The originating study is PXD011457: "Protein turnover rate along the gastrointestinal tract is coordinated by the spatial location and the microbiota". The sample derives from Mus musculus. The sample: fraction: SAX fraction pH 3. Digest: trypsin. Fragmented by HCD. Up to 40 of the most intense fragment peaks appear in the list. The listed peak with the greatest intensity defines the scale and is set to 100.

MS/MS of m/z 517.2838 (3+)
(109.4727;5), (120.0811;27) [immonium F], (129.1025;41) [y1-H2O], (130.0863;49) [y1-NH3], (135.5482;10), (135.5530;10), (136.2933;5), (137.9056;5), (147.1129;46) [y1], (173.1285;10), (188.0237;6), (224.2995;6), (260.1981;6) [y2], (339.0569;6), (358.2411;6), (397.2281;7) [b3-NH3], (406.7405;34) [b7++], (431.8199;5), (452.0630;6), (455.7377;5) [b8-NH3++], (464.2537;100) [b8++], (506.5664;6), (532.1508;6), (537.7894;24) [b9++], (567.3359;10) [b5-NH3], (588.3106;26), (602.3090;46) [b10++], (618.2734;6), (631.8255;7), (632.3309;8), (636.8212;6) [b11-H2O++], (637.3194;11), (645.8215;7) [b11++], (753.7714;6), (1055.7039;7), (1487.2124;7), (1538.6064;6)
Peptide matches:
- RTRLGLDDFESLK [0.99]
Mods: none; Elemental formula: C67H112N20O22; Calculated mass: 1548.8260 Da; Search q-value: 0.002; Organism: Mus musculus; Precursor neutral mass: 1548.830 Da; Residues whose order the peaks leave open: R1-D7